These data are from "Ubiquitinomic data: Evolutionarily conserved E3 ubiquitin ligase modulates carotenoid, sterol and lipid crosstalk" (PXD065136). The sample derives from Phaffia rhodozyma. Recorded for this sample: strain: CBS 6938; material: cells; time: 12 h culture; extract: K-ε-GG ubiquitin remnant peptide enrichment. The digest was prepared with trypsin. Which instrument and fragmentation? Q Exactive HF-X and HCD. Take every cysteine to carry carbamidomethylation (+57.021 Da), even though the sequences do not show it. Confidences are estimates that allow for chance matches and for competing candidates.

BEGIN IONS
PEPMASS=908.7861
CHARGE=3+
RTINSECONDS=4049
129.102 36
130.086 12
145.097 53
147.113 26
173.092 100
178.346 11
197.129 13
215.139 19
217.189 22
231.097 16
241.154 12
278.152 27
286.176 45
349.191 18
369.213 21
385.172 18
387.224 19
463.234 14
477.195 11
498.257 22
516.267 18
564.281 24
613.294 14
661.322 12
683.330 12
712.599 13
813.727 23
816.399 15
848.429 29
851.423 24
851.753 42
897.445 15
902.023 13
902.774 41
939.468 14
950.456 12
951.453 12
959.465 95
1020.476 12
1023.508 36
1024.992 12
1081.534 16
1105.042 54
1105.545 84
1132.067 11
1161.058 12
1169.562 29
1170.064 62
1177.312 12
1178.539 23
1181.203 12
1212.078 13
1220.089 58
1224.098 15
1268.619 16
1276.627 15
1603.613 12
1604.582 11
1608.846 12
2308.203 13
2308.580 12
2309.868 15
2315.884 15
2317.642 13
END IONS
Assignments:
mz,ion
129.102,y1-H2O
130.086,y1-NH3
145.097,a2
147.113,y1
173.092,b2
197.129,LT-H2O internal
215.139,LT internal
231.097,TE internal
278.152,y2
286.176,b3
349.191,y3
369.213,b4-H2O
387.224,b4
463.234,y4
498.257,b5-H2O
516.267,b5
564.281,y5
661.322,b6-H2O
813.727,y23^3
848.429,y8
851.423,y24^3
851.753,y24^3 M+1
902.774,precursor-H2O^3
950.456,y19-H2O^2
959.465,y19^2
1020.476,y10
1023.508,y20^2
1105.042,y21^2
1105.545,y21^2 M+1
1161.058,y22-NH3^2
1169.562,y22^2
1170.064,y22^2 M+1
1178.539,y12
1220.089,y23^2
1224.098,b24^2
1276.627,y24^2
Putative IDs:
1. TALTEYKPRPNGAFGTGDNGLTNAMK, probability 99%
Molecular formula: C117H186N34O39S
Theoretical neutral mass: 2723.3337 Da
Explained intensity: 75%
Bonds covered: 14 of 25
Protein's organism: Phaffia rhodozyma
Neutral mass: 2723.336 Da
Order not shown by the fragments: T1-A2, P8-F14, G15-T16, G17-D18, N19-L21